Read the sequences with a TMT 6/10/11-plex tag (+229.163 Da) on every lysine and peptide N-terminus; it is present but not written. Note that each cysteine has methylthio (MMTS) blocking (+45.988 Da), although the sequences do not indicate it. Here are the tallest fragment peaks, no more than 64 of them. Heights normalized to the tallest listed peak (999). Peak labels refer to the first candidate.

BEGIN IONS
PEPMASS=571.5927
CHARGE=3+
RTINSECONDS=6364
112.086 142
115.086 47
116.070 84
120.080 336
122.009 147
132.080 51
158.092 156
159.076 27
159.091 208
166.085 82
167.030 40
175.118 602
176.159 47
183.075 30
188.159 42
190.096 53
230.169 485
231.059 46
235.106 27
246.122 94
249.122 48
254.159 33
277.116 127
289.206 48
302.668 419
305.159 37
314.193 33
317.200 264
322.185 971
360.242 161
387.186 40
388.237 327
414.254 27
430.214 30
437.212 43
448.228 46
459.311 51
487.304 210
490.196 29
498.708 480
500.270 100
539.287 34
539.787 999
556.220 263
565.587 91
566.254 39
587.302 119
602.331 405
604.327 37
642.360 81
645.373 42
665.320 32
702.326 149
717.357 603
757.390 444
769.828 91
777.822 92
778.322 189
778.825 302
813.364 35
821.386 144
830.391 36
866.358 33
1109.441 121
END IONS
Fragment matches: 175.118 (y1); 604.327 (y4); 302.668 (y4 2+); 498.708 (y7 2+); 556.220 (y8 2+); 317.200 (b1); 388.237 (b2); 487.304 (b3); 602.331 (b4); 717.357 (b5); 866.358 (b6); 1109.441 (b8); 769.828 (b11 2+); 158.092 (y1-NH3); 314.193 (y2-NH3); 500.270 (y3-NH3); 587.302 (y4-NH3); 702.326 (y5-NH3); 830.391 (y6-NH3); 490.196 (y7-NH3 2+); 289.206 (a1); 360.242 (a2); 459.311 (a3); 565.587 (precursor-H2O 3+); 231.059 (int. DD); 430.214 (int. SWR); 112.086 (R-NH3 immonium); 159.091 (W immonium); 230.169 (intact tag)
Possible peptides:
1. SAVDDCQDSWRR	near certain, 99%
Mods: only the fixed ones; Chemical formula: C66[13C]4H110N21[15N]O24S2; Mass error: -2.7 ppm; Intensity explained: 54%; Bonds covered: 8 of 11; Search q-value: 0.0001; Precursor neutral mass: 1711.756 Da; Residues the ladder does not order: Q7-D8, S9-R11

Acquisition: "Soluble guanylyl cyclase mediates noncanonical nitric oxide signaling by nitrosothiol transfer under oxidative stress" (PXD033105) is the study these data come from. The study covers Mus musculus and Rattus norvegicus. The digest was prepared with trypsin. Spectra were acquired on Q Exactive HF.